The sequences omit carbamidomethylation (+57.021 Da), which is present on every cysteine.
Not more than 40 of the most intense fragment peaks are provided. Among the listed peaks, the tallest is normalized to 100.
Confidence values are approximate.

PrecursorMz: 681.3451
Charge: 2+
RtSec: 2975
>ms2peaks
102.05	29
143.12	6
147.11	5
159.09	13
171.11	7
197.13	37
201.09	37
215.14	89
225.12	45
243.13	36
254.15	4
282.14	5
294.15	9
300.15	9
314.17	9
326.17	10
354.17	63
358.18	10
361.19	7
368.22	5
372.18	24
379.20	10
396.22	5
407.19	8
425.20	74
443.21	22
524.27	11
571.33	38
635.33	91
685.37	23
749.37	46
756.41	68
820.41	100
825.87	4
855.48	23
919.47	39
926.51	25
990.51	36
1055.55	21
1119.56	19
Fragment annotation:
147.11 y1 +K
294.15 y2 +M[+15.9949]
635.33 y5 +PIM
749.37 y6 +N
820.41 y7 +A
919.47 y8 +V
990.51 y9 +A
1119.56 y10 +E
243.13 b2 +EL
372.18 b3 +E
443.21 b4 +A
361.19 y3-CH4SO
571.33 y5-CH4SO
685.37 y6-CH4SO
756.41 y7-CH4SO
855.48 y8-CH4SO
926.51 y9-CH4SO
1055.55 y10-CH4SO
225.12 b2-H2O
354.17 b3-H2O
524.27 b5-H2O
102.05 a1
215.14 a2
143.12 AV-CO internal
171.11 AV internal
201.09 EA internal
282.14 EAV-H2O internal
300.15 EAV internal
314.17 LEA internal
396.22 ANPI internal
Top candidate: ELEAVANPIMM[+15.9949]K
Assignment confidence: 0.90
Alternatives: ELEAVANPIM[+15.9949]MK (confidence 0.10)
Same sequence; the site is what is uncertain.
Mods: oxidation on M11 | Calculated mass: 1360.6731 Da | Precursor error: +1.9 ppm | Matched intensity: 84% | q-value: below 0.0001 | Protein's organism: Sordaria macrospora | Residues whose order the peaks leave open: E1-L2, P8-M10

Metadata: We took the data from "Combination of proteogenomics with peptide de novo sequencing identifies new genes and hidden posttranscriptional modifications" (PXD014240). The sample was prepared from Sordaria macrospora. Protease used: trypsin.